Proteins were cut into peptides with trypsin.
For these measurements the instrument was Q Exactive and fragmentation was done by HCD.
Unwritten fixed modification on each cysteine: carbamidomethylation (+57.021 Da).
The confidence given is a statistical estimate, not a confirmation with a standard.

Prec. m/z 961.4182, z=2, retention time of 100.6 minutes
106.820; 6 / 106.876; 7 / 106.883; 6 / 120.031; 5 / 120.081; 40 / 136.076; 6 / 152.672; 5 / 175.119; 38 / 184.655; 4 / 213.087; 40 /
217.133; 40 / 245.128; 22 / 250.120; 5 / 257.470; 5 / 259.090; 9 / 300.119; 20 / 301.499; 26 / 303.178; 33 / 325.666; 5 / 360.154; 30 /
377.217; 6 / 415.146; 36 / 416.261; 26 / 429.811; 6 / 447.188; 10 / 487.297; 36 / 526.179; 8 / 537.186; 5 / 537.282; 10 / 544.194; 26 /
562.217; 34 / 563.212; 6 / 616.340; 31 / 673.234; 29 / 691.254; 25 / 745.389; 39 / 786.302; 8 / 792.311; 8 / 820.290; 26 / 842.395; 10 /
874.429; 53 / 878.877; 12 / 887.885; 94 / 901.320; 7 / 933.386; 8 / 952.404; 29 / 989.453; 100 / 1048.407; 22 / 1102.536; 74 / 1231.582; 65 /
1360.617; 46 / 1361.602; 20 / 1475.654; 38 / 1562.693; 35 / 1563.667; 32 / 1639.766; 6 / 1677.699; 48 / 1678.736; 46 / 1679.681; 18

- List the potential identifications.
  FPDSDEELDEEEAIQR
Confidence: near certain, 99%
Also possible: none found

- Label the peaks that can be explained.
  y8 at 989.453; y15++ at 887.885; y9 at 1102.536; y10 at 1231.582; y7 at 874.429; y14 at 1677.699; y11 at 1360.617; int(PD) at 213.087; Imm-F at 120.081; a2 at 217.133; y6 at 745.389; y1 at 175.119; y12 at 1475.654; y4 at 487.297; int(PDSD) at 415.146; y13 at 1562.693; b5 at 562.217; y2 at 303.178; y5 at 616.340; b3 at 360.154; int(PDSDEE) at 673.234; precursor-H2O++ at 952.404; y3 at 416.261; b5-H2O at 544.194; b7 at 820.290; b6 at 691.254; b2 at 245.128; b9 at 1048.407; int(PDS) at 300.119; y15-H2O++ at 878.877; b4 at 447.188; int(EE) at 259.090; b8 at 933.386

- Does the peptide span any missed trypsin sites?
  No, none.